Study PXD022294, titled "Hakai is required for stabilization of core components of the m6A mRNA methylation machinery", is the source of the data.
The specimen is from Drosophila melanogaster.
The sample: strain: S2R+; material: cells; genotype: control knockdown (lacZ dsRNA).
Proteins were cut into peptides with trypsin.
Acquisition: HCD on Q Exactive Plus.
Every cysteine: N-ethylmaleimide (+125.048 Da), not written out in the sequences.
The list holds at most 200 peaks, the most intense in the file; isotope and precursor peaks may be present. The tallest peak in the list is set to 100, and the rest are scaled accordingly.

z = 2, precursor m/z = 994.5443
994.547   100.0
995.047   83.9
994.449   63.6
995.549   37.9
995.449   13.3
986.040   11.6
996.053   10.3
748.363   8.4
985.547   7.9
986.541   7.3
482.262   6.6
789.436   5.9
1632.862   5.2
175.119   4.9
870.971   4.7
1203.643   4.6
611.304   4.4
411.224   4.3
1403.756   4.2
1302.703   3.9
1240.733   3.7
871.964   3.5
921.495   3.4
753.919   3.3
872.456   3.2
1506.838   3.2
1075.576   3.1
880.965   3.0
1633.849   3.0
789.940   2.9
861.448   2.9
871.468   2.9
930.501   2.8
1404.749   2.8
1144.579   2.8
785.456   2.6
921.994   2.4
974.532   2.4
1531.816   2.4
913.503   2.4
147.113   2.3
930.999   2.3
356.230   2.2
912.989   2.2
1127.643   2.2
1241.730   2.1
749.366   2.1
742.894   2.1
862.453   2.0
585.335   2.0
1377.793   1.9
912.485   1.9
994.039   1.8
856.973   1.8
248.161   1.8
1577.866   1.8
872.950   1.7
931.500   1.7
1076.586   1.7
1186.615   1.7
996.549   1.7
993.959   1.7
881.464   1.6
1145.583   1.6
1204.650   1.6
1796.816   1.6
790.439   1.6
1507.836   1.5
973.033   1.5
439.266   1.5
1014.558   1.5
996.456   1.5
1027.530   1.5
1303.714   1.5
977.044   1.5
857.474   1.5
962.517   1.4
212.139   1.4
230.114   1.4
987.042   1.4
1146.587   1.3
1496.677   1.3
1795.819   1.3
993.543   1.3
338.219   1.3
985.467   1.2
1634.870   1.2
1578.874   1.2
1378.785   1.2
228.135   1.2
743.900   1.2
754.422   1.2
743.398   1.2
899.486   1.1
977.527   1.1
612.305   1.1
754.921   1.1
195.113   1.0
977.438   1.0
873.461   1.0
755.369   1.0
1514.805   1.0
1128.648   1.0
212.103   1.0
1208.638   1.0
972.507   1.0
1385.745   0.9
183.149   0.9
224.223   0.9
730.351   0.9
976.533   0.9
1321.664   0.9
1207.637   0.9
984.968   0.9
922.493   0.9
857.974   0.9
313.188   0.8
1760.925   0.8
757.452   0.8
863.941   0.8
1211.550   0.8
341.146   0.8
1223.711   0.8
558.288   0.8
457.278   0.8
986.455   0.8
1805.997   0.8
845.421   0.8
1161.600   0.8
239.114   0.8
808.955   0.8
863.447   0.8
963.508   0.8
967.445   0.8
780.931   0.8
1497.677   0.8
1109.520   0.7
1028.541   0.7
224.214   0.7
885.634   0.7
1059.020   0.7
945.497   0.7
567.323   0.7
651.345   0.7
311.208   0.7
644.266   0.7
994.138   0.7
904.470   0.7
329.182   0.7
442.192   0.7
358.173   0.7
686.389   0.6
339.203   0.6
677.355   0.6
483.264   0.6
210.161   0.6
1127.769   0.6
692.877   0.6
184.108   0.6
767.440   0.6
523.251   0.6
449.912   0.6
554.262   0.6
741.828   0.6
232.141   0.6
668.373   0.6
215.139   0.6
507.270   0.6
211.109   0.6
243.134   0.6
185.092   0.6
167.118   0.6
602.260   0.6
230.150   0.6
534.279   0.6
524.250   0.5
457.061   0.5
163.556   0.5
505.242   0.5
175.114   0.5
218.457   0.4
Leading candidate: KVQTQTVQTLIHEAYTK, very high
Monoisotopic mass: 1987.0738 Da | Error: +0.1 ppm | Matched intensity: 71% | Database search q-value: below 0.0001 | Source protein: GH16847p (Tbc1d8-9, Q9VP46) | Protein positions: 708-724 | Protein's organism: Drosophila melanogaster | Order not shown by the fragments: none
Identified fragments:
147.113 y1
210.161 b2-H2O
212.103 QT-H2O internal
215.139 TL internal
228.135 VQ internal
230.114 QT internal
230.150 y2-H2O
248.161 y2
329.182 VQT internal
338.219 b3-H2O
339.203 b3-NH3
356.230 b3
358.173 QTQ internal
411.224 y3
439.266 b4-H2O
457.278 b4
482.262 y4
483.264 y4 iso1
567.323 b5-H2O
585.335 b5
611.304 y5
612.305 y5 iso1
668.373 b6-H2O
686.389 b6
730.351 y6-H2O
748.363 y6
749.366 y6 iso1
753.919 b13++
754.422 b13++ iso1
754.921 b13++ iso2
767.440 b7-H2O
780.931 b14-NH3++
785.456 b7
789.436 b14++
789.940 b14++ iso1
790.439 b14++ iso2
861.448 y7
862.453 y7 iso1
870.971 b15++
871.468 b15++ iso1
871.964 b15++ iso2
880.965 y15++
881.464 y15++ iso1
912.485 b16-H2O++
912.989 b16-H2O++ iso1
913.503 b8
921.495 b16++
921.994 b16++ iso1
922.493 b16++ iso2
930.501 y16++
930.999 y16++ iso1
931.500 y16++ iso2
974.532 y8
985.547 p-H2O++
986.040 p-NH3++
986.541 p-NH3++ iso1
987.042 p-NH3++ iso2
994.547 p++
995.047 p++ iso1
995.549 p++ iso2
996.053 p++ iso3
1014.558 b9
1075.576 y9
1076.586 y9 iso1
1127.643 b10
1128.648 b10 iso1
1186.615 y10-NH3
1203.643 y10
1204.650 y10 iso1
1223.711 b11-NH3
1240.733 b11
1241.730 b11 iso1
1302.703 y11
1303.714 y11 iso1
1377.793 b12
1378.785 b12 iso1
1385.745 y12-H2O
1403.756 y12
1404.749 y12 iso1
1506.838 b13
1507.836 b13 iso1
1531.816 y13
1577.866 b14
1578.874 b14 iso1
1632.862 y14
1760.925 y15